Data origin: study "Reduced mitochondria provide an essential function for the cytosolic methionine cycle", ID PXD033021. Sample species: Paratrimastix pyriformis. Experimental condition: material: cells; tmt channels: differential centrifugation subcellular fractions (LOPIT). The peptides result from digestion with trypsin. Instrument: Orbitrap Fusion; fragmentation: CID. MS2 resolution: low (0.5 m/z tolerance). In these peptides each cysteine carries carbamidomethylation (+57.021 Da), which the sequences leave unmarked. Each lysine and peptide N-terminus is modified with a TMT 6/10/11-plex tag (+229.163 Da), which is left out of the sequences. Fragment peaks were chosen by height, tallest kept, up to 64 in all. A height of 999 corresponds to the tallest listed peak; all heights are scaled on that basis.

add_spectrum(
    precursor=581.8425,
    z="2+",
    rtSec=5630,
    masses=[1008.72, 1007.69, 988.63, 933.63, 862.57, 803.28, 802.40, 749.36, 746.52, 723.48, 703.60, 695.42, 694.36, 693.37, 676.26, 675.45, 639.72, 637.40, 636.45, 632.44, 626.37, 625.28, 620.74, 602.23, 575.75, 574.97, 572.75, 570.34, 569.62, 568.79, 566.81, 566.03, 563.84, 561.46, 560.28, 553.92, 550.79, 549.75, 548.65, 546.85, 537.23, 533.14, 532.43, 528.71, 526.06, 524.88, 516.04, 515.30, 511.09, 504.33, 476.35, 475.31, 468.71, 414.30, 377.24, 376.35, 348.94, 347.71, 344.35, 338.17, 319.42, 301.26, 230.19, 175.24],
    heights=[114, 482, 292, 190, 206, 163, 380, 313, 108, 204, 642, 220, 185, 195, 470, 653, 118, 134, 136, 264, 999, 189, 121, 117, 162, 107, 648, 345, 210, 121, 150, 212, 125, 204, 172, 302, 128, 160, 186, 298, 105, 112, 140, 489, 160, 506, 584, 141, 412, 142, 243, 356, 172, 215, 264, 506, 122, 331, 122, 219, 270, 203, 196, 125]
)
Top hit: ALFAAVGER 0.99
Formula: C50[13C]4H88N13[15N]O14
Calculated monoisotopic mass: 1161.6709 Da
Share of listed intensity explained: 23%
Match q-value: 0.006
Taxon: Paratrimastix pyriformis
Observed mass: 1161.670 Da
Peak assignments: 175.24 y1; 301.26 b1; 414.30 b2; 561.46 b3; 572.75 parent-H2O^2+; 602.23 y6; 632.44 b4; 703.60 b5; 749.36 y7; 802.40 b6; 803.28 b6 isotope; 862.57 y8; 988.63 b8